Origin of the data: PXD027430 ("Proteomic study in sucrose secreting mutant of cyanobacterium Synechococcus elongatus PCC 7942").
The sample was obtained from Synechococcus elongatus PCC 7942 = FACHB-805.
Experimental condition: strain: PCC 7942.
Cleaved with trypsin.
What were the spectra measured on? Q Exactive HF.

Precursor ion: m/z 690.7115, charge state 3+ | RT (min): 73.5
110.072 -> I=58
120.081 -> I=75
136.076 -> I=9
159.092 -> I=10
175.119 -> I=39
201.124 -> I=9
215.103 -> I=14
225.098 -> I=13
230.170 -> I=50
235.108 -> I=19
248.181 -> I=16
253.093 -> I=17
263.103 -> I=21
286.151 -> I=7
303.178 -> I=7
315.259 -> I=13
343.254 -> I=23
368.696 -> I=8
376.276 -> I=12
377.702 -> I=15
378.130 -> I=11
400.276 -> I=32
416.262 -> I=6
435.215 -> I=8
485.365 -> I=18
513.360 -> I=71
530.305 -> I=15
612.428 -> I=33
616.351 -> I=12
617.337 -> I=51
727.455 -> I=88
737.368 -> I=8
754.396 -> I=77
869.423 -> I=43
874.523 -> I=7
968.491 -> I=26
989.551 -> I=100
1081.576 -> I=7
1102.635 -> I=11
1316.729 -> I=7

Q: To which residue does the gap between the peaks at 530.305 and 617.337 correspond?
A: Here the gap is 87.032, a match for serine (S) with its residue mass of 87.032.

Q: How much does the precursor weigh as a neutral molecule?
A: Applying (m/z − 1.00728) × 3 yields 2069.113 Da.

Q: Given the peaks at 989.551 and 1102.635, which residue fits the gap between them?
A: The step is 113.084; leucine or isoleucine (L/I) has residue mass 113.084 and matches it.

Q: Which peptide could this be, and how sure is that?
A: [TMT6plex]-IGIVDFDIVDHSNLQR
Estimated probability: 99%

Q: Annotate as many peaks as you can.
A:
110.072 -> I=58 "imm H"
120.081 -> I=75 "imm F"
136.076 -> I=9 "?"
159.092 -> I=10 "?"
175.119 -> I=39 "y1+"
201.124 -> I=9 "?"
215.103 -> I=14 "internal VD"
225.098 -> I=13 "internal HS"
230.170 -> I=50 "whole tag"
235.108 -> I=19 "internal DF-CO"
248.181 -> I=16 "?"
253.093 -> I=17 "internal DH"
263.103 -> I=21 "internal DF"
286.151 -> I=7 "y2-NH3+"
303.178 -> I=7 "y2+"
315.259 -> I=13 "a1+"
343.254 -> I=23 "b1+"
368.696 -> I=8 "y6-H2O++"
376.276 -> I=12 "?"
377.702 -> I=15 "y6++"
378.130 -> I=11 "internal DFD"
400.276 -> I=32 "b2+"
416.262 -> I=6 "y3+"
435.215 -> I=8 "y7++"
485.365 -> I=18 "a3+"
513.360 -> I=71 "b3+"
530.305 -> I=15 "y4+"
612.428 -> I=33 "b4+"
616.351 -> I=12 "?"
617.337 -> I=51 "y5+"
727.455 -> I=88 "b5+"
737.368 -> I=8 "y6-NH3+"
754.396 -> I=77 "y6+"
869.423 -> I=43 "y7+"
874.523 -> I=7 "b6+"
968.491 -> I=26 "y8+"
989.551 -> I=100 "b7+"
1081.576 -> I=7 "y9+"
1102.635 -> I=11 "b8+"
1316.729 -> I=7 "b10+"

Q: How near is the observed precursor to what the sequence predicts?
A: Referenced to the computed m/z of 690.7109, the error is +0.9 ppm.